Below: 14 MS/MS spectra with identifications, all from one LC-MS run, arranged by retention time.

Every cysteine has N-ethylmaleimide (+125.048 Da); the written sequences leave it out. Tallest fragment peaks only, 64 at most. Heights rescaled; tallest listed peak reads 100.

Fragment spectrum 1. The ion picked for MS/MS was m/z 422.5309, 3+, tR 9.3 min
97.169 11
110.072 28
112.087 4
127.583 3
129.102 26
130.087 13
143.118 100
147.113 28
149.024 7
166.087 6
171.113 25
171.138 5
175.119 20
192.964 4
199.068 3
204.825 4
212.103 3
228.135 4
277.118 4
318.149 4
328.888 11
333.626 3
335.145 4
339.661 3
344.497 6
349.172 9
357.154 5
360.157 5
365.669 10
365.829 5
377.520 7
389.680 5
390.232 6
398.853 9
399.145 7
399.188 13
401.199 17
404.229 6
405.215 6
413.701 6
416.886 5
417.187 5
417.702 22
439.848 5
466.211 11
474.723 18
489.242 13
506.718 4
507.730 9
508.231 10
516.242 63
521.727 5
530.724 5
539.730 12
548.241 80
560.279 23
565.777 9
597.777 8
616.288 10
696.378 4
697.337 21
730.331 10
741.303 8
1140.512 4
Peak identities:
175.12  y1
489.24  y4
560.28  y5
697.34  y6
349.17  y6++
417.70  y7++
474.72  y8++
548.24  y9++
365.83  y9+++
597.78  y10++
398.85  y10+++
171.11  b2
318.15  b3
466.21  y8-NH3++
516.24  y9-CH4SO++
539.73  y9-NH3++
565.78  y10-CH4SO++
143.12  a2
401.20  prec-CH4SO+++
399.15  M[+15.9949]NH internal
110.07  imm. H
112.09  imm. R-NH3
399.19  y10+++ isotope
Sequences that fit:
1) AVM[+15.9949]NHHANAER 0.99
Theoretical neutral mass: 1264.5731 Da
Mass error: -1.8 ppm
Bond coverage: 8 of 10
Protein match: ATP-dependent helicase brm (brm, P25439)

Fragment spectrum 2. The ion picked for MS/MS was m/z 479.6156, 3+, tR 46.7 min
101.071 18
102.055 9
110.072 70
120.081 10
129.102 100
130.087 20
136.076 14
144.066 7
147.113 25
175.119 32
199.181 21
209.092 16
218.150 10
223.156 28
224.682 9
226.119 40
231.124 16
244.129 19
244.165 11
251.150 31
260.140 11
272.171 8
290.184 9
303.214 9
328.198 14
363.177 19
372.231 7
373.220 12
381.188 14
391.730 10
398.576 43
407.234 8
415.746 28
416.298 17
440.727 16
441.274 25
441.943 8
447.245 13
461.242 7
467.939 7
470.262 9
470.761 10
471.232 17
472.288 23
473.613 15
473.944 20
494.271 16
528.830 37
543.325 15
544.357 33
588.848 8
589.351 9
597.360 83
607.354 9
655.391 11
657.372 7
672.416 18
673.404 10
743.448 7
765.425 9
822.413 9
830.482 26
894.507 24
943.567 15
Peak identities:
147.11  y1
303.21  y2
416.30  y3
544.36  y4
672.42  y5
743.45  y6
372.23  y6++
830.48  y7
415.75  y7++
943.57  y8
472.29  y8++
528.83  y9++
597.36  y10++
398.58  y10+++
441.27  y11+++
244.13  b2
381.19  b3
494.27  b4
607.35  b5
765.43  b7
447.25  b8++
129.10  y1-H2O
130.09  y1-NH3
655.39  y5-NH3
328.20  y5-NH3++
407.23  y7-NH3++
588.85  y10-NH3++
226.12  b2-H2O
363.18  b3-H2O
589.35  b5-H2O
473.61  prec-H2O+++
473.94  prec-NH3+++
223.16  HI-CO internal
251.15  HI internal
101.07  imm. Q
110.07  imm. H
Sequences that fit:
1) DKHILSAQQLRK 0.99
Theoretical neutral mass: 1435.8259 Da
Mass error: -0.7 ppm
Bond coverage: 11 of 11

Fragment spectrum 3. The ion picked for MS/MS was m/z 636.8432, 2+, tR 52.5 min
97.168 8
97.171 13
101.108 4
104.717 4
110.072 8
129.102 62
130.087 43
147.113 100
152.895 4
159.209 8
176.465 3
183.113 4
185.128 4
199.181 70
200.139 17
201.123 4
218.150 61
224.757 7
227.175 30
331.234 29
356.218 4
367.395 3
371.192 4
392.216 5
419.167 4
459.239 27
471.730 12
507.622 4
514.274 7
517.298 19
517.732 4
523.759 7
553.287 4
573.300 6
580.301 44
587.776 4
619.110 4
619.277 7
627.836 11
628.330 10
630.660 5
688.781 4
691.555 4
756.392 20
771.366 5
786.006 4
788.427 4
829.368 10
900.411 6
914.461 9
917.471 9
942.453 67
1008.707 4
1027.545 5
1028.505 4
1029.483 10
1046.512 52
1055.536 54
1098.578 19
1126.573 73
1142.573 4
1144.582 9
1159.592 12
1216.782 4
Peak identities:
147.11  y1
218.15  y2
331.23  y3
517.30  y5
788.43  y7
917.47  y8
459.24  y8++
1046.51  y9
523.76  y9++
1159.59  y10
580.30  y10++
227.18  b2
356.22  b3
756.39  b6
942.45  b8
471.73  b8++
1055.54  b9
1126.57  b10
129.10  y1-H2O
130.09  y1-NH3
200.14  y2-H2O
201.12  y2-NH3
1028.51  y9-H2O
1029.48  y9-NH3
1142.57  y10-NH3
199.18  a2
914.46  a8
1027.55  a9
1098.58  a10
627.84  prec-H2O++
628.33  prec-NH3++
185.13  LA internal
371.19  GELA internal
101.11  imm. K
Sequences that fit:
1) IIEERDGELAK 0.99
Theoretical neutral mass: 1271.6721 Da
Mass error: -0.2 ppm
Bond coverage: 8 of 10
Protein match: Spectrin alpha chain (alpha-Spec, P13395)

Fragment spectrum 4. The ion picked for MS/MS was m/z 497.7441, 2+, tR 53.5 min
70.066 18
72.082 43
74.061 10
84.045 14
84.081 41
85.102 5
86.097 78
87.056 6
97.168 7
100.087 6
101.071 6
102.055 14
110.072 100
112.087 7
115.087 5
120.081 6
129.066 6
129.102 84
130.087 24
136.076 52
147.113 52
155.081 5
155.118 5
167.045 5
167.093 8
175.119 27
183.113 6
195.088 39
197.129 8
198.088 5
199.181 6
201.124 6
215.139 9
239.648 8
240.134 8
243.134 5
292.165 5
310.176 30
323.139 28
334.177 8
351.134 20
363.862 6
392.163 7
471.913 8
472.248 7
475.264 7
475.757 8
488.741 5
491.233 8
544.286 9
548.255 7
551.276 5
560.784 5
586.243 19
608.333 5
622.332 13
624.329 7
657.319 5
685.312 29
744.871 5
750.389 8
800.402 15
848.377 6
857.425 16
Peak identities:
147.11  y1
310.18  y2
800.40  y6
857.43  y7
195.09  b2
586.24  b5
685.31  b6
848.38  b7
129.10  y1-H2O
130.09  y1-NH3
292.17  y2-H2O
167.09  a2
657.32  a6
488.74  prec-H2O++
155.08  GP internal
392.16  PMY internal
491.23  PMYV internal
70.07  imm. P
72.08  imm. V
84.08  imm. K-NH3
110.07  imm. H
136.08  imm. Y
Sequences that fit:
1) HGPMYVYK 0.99
Theoretical neutral mass: 993.4742 Da
Mass error: -0.6 ppm
Bond coverage: 5 of 7
Protein match: 5'-3' exoribonuclease 1 (pcm, Q9XZU2)

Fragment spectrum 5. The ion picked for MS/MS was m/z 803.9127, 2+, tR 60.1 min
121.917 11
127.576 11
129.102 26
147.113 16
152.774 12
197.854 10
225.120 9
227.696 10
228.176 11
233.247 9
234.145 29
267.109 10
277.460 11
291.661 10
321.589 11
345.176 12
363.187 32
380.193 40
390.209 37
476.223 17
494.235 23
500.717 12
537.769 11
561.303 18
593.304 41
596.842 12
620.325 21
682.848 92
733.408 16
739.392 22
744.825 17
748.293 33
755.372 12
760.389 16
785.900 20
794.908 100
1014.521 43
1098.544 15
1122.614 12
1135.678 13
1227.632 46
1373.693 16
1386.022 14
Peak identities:
147.11  y1
234.15  y2
363.19  y3
620.33  y6
733.41  y7
1014.52  y10
1227.63  y12
682.85  y13++
739.39  y14++
380.19  b3
494.24  b4
593.30  b5
537.77  b10++
129.10  y1-H2O
345.18  y3-H2O
225.12  b2-H2O
476.22  b4-H2O
794.91  prec-H2O++
Sequences that fit:
1) EIHNVGSHLSAVESK 0.99
Theoretical neutral mass: 1605.8111 Da
Mass error: -0.1 ppm
Bond coverage: 11 of 14
Protein match: Structural maintenance of chromosomes protein (SMC1, Q9VCD8)

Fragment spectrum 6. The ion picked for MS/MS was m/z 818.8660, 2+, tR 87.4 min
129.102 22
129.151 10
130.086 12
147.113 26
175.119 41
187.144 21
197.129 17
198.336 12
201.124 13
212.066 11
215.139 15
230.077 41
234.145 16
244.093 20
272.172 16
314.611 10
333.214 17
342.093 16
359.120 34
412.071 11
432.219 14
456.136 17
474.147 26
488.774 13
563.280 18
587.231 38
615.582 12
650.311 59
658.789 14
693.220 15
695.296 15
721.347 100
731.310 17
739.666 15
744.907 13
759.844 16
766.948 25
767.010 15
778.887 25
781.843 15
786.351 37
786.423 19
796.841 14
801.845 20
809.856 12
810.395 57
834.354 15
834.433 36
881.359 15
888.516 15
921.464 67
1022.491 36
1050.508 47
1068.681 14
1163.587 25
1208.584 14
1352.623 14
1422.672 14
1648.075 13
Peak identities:
147.11  y1
234.15  y2
563.28  y5
650.31  y6
721.35  y7
834.43  y8
921.46  y9
1050.51  y10
1163.59  y11
230.08  b2
359.12  b3
474.15  b4
587.23  b5
129.10  y1-H2O
130.09  y1-NH3
212.07  b2-H2O
342.09  b3-NH3
456.14  b4-H2O
809.86  prec-H2O++
201.12  SI internal
244.09  NE internal
Sequences that fit:
1) DNEDLESIASSNQSK 0.99
Theoretical neutral mass: 1635.7224 Da
Mass error: -3.0 ppm
Bond coverage: 11 of 14
Protein match: ATP-binding cassette sub-family F member 1 (Dmel\CG1703, Q9VYW4)

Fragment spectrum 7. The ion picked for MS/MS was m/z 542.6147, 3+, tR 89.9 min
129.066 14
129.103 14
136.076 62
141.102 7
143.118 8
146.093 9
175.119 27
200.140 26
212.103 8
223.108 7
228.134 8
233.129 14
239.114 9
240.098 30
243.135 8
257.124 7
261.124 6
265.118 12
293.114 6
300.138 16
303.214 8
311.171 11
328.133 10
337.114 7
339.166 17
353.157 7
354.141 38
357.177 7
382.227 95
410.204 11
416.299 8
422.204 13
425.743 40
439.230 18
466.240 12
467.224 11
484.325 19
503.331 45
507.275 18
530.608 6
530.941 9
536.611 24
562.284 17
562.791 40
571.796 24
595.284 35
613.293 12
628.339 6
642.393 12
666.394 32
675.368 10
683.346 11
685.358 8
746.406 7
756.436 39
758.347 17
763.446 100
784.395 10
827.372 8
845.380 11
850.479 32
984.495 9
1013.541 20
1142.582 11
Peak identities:
175.12  y1
303.21  y2
416.30  y3
503.33  y4
666.39  y5
763.45  y6
382.23  y6++
850.48  y7
425.74  y7++
1013.54  y8
507.28  y8++
1142.58  y9
571.80  y9++
628.34  y10++
685.36  y11++
257.12  b2
613.29  b5
200.14  y3-NH3++
562.79  y9-H2O++
239.11  b2-H2O
240.10  b2-NH3
353.16  b3-H2O
354.14  b3-NH3
466.24  b4-H2O
467.22  b4-NH3
595.28  b5-H2O
758.35  b6-H2O
845.38  b7-H2O
536.61  prec-H2O+++
228.13  NI internal
233.13  PY-CO internal
243.14  IE internal
261.12  PY internal
265.12  EY-CO internal
293.11  EY internal
339.17  NIE-H2O internal
357.18  NIE internal
136.08  imm. Y
Sequences that fit:
1) QQNIEYSPYSIKR 0.99
Theoretical neutral mass: 1624.8209 Da
Mass error: +0.8 ppm
Bond coverage: 11 of 12
Protein match: Tripeptidyl-peptidase 2 (TppII, Q9V6K1)
Further peaks fit a co-eluting peptide: VCNSAPVLR (2+, m/z 542.28): b2 328.13, y4 484.33, y6 642.39, y7 756.44, y8 984.50

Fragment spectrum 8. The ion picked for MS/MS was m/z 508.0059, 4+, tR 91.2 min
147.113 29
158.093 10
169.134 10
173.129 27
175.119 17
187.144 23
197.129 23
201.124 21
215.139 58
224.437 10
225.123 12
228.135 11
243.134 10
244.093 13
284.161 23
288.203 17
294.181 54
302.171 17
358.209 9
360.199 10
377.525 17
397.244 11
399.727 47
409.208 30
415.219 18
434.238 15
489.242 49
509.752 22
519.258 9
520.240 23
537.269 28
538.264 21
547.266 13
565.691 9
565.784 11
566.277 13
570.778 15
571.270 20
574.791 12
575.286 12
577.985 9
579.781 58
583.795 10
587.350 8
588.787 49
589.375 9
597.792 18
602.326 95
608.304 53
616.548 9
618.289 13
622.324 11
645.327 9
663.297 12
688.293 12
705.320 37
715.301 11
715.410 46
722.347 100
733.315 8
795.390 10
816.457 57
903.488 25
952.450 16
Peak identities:
147.11  y1
294.18  y2
409.21  y3
537.27  y4
608.30  y5
722.35  y6
243.13  b2
547.27  b10++
597.79  b11++
519.26  y4-H2O
520.24  y4-NH3
705.32  y6-NH3
225.12  b2-H2O
509.75  b9-H2O++
538.26  b10-H2O++
588.79  b11-H2O++
645.33  b12-H2O++
215.14  a2
Sequences that fit:
1) EIGKHINEDGTINAQDFK 0.99
Theoretical neutral mass: 2027.9912 Da
Mass error: +1.6 ppm
Bond coverage: 9 of 17
Protein match: U5 small nuclear ribonucleoprotein 200 kDa helicase (Brr2, Q9VUV9)
Further peaks fit a co-eluting peptide: LSTLLENAR (2+, m/z 508.79): y1 175.12, b2 201.12, b3 302.17, y3 360.20, y4 489.24, y5 602.33, y6 715.41, y7 816.46, y8 903.49

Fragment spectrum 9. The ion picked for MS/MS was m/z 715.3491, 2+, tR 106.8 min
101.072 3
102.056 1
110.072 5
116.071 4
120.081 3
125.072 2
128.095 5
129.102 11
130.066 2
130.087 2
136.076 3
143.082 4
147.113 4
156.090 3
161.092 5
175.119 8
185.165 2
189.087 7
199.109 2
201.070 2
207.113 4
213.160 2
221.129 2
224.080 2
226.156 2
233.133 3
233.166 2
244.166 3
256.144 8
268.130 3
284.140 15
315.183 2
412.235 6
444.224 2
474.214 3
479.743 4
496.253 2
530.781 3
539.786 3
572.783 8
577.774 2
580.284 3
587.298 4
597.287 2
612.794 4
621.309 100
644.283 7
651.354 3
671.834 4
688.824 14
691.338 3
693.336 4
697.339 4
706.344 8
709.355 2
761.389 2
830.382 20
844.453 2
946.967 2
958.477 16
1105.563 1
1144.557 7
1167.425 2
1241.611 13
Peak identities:
175.12  y1
474.21  y3
587.30  y4
830.38  y6
958.48  y7
479.74  y7++
1144.56  y8
572.78  y8++
1241.61  y9
621.31  y9++
671.83  y10++
189.09  b2
612.79  y9-NH3++
268.13  b3-H2O
161.09  a2
706.34  prec-H2O++
199.11  TP internal
256.14  PW-CO internal
284.14  PW internal
315.18  WK internal
412.24  PWK internal
102.06  imm. E
Sequences that fit:
1) STPWKNELACR 0.99
Theoretical neutral mass: 1428.6820 Da
Mass error: +1.2 ppm
Bond coverage: 8 of 10
Protein match: Leucine-rich PPR motif-containing protein, mitochondrial (bsf, Q9VJ86)

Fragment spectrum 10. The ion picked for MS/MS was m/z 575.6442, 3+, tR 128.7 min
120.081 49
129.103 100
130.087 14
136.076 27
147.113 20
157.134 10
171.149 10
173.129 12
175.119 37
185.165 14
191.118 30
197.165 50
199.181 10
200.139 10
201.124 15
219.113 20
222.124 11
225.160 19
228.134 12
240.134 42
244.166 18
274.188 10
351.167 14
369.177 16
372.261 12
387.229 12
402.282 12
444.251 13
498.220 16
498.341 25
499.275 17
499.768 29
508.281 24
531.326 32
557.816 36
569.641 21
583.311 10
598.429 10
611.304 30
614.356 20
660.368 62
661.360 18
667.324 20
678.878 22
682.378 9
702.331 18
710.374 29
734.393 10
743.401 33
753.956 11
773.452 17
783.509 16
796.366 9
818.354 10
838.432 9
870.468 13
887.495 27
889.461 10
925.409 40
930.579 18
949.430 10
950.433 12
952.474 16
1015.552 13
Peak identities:
175.12  y1
274.19  y2
402.28  y3
531.33  y4
660.37  y5
773.45  y6
387.23  y6++
887.50  y7
444.25  y7++
1015.55  y8
508.28  y8++
557.82  y9++
614.36  y10++
678.88  y11++
743.40  y12++
240.13  b2
369.18  b3
498.22  b4
611.30  b5
710.37  b6
838.43  b7
952.47  b8
870.47  y7-NH3
499.28  y8-H2O++
499.77  y8-NH3++
734.39  y12-H2O++
222.12  b2-H2O
351.17  b3-H2O
583.31  a5
682.38  a6
569.64  prec-H2O+++
200.14  VQ-CO internal
228.13  VQ internal
Sequences that fit:
1) [-17.0265]-QKEELVQNLEEKVR 0.99
Theoretical neutral mass: 1723.9105 Da
Mass error: +0.2 ppm
Bond coverage: 12 of 13
Protein match: Restin homolog (CLIP-190, Q9VJE5)
Further peaks fit a co-eluting peptide: AFFNALIKPK (2+, m/z 574.85): y1 147.11, b2 219.11, y2 244.17, y3 372.26, y5 598.43, y7 783.51, y8 930.58

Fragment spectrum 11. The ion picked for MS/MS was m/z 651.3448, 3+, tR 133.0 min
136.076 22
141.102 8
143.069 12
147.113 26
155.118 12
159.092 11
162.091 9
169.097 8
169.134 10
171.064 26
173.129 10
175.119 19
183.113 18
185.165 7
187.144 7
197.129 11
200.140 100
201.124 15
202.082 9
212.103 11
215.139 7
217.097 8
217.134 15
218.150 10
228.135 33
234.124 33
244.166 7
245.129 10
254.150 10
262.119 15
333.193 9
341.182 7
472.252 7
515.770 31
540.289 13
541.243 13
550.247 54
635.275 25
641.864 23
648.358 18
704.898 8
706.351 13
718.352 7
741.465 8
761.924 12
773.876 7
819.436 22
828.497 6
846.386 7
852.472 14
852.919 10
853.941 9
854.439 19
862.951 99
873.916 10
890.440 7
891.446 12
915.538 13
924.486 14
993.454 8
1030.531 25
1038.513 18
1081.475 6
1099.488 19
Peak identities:
147.11  y1
540.29  y5
852.47  y8
648.36  y12++
704.90  y13++
761.92  y14++
819.44  y15++
862.95  y16++
228.14  b2
853.94  y16-H2O++
854.44  y16-NH3++
200.14  a2
Sequences that fit:
1) NLSDNLSDLKAQIAANHK 0.90
Theoretical neutral mass: 1951.0123 Da
Mass error: +0.1 ppm
Bond coverage: 8 of 17

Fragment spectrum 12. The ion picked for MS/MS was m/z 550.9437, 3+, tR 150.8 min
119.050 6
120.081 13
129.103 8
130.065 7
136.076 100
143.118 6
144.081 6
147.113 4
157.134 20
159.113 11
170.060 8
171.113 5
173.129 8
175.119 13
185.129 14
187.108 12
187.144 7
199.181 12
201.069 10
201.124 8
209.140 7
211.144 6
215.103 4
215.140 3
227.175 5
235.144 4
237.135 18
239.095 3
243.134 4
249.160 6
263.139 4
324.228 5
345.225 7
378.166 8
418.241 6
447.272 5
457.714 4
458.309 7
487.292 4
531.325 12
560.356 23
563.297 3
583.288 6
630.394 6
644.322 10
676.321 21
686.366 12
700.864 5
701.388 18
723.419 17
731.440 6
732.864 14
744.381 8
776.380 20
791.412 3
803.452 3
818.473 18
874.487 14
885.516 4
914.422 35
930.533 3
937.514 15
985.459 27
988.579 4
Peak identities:
175.12  y1
563.30  y4
791.41  y6
583.29  y9++
676.32  y11++
732.86  y12++
776.38  y13++
187.11  b2
644.32  y11-CH4SO++
700.86  y12-CH4SO++
744.38  y13-CH4SO++
159.11  a2
Sequences that fit:
1) VSLGEMDKDIQM[+15.9949]LR 0.90
Theoretical neutral mass: 1649.8117 Da
Mass error: -1.5 ppm
Bond coverage: 7 of 13
Protein match: Dishevelled associated activator of morphogenesis, isoform D (DAAM, M9MSM5)

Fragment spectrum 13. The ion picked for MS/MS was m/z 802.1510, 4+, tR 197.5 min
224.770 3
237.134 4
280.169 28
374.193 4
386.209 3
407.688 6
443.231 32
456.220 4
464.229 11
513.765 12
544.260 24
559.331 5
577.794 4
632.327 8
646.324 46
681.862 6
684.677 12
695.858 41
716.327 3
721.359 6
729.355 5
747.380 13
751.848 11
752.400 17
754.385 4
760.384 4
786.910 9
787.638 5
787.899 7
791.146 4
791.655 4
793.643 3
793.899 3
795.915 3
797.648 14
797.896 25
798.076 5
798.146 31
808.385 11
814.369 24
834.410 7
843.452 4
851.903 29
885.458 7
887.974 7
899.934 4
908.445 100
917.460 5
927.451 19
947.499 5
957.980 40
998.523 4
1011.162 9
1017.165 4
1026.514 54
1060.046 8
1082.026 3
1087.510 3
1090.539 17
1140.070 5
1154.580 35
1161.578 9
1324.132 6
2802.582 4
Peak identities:
559.33  y4
280.17  y4++
386.21  y6++
885.46  y7
443.23  y7++
1087.51  y9
544.26  y9++
716.33  y12++
751.85  y13++
808.39  y14++
851.90  y15++
908.45  y16++
957.98  y17++
684.68  y18+++
1090.54  y19++
1140.07  y20++
760.38  y20+++
798.08  y21+++
917.46  y24+++
1017.17  y27+++
456.22  b4
814.37  b7
407.69  b7++
927.45  b8
464.23  b8++
1026.51  b9
513.77  b9++
1154.58  b10
577.79  b10++
646.32  b11++
695.86  b12++
752.40  b13++
795.92  b14++
887.97  b16++
1060.05  b19++
1324.13  b24++
1011.16  b27+++
754.39  y6-NH3
899.93  y16-NH3++
1082.03  y19-NH3++
237.13  b2-NH3
786.91  b14-H2O++
843.45  b15-H2O++
998.52  a9
797.65  prec-H2O++++
797.90  prec-NH3++++
798.15  prec-NH3++++ isotope
Sequences that fit:
1) RPSDTQELVQHVLSLATQDSDNPDLRDR 0.99
Theoretical neutral mass: 3204.5759 Da
Mass error: -0.3 ppm
Bond coverage: 17 of 27
Protein match: AP complex subunit beta (AP-1-2beta, Q24253)

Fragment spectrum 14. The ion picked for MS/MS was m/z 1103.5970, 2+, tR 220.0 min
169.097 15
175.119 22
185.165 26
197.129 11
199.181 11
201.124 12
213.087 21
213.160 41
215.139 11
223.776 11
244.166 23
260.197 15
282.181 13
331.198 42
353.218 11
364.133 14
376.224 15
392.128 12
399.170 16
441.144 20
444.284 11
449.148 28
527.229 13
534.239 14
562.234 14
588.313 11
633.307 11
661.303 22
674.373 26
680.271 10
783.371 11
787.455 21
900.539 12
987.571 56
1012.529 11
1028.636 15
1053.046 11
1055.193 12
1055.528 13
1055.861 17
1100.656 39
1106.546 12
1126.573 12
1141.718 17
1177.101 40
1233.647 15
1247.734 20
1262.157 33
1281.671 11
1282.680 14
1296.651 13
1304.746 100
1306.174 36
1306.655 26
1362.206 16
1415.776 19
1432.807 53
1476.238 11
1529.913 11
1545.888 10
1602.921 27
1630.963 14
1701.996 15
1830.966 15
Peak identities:
244.17  y2
331.20  y3
444.28  y4
674.37  y6
787.46  y7
900.54  y8
987.57  y9
1100.66  y10
1247.73  y11
1304.75  y12
1432.81  y13
1545.89  y14
1602.92  y15
1830.97  y16
213.16  b2
376.22  b3
661.30  b5
1306.66  b11
1415.78  y13-NH3
185.17  a2
633.31  a5
197.13  LT-H2O internal
201.12  IS internal
215.14  LT internal
364.13  YC-CO internal
392.13  YC internal
399.17  CGL internal
449.15  YCG internal
527.23  CGLQ internal
562.23  YCGL internal
Sequences that fit:
1) IVYCGLQGFISLLTEISPK 0.99
Theoretical neutral mass: 2205.1755 Da
Mass error: +1.8 ppm
Bond coverage: 15 of 18

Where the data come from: Derived from Drosophila melanogaster. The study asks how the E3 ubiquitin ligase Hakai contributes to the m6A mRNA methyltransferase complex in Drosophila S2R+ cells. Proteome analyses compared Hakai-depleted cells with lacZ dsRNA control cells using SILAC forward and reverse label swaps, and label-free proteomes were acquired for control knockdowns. Digestion: trypsin. The spectra come from Q Exactive Plus, and fragmentation was by HCD.